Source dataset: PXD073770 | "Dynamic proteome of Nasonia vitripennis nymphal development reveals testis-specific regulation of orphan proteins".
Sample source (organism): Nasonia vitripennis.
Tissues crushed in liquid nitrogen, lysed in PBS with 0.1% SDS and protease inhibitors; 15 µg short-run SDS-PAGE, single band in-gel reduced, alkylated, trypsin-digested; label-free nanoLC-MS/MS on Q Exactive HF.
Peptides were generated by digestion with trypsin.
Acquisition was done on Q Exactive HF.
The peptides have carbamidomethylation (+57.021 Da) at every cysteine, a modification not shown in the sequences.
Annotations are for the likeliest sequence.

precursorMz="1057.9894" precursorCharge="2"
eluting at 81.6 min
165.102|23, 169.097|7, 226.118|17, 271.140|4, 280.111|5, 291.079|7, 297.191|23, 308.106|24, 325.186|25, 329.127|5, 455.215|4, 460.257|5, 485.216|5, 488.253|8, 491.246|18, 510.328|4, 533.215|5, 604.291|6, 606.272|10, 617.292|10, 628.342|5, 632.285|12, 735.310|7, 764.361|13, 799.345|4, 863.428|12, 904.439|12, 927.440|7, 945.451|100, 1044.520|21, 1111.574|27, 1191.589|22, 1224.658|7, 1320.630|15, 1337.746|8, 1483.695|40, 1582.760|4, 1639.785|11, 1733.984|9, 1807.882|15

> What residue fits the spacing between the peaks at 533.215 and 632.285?
The step is 99.070; valine (V) has residue mass 99.068 and matches it.

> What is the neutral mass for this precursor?
Multiplying (m/z − 1.00728) by 2 gives a neutral mass of 2113.964 Da.

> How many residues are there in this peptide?
A total of 19 residues.

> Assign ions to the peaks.
y5 491.246 | y6 606.272 | y7 735.310 | y9 945.451 | y10 1044.520 | y11 1191.589 | y12 1320.630 | y13 1483.695 | y14 1582.760 | y15 1639.785 | y17 1807.882 | y17++ 904.439 | b2 308.106 | b5 533.215 | b6 632.285 | y9-H2O 927.440 | a2 280.111 | a6 604.291 | int. PA 169.097 | int. PAG 226.118 | int. PAGV 325.186 | int. CPA 329.127 | int. PLED 455.215 | int. PAGVY 488.253 | int. PAGVYE 617.292

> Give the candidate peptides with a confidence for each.
  FCPAGVYEFVPLEDGTGEK - firm, 99%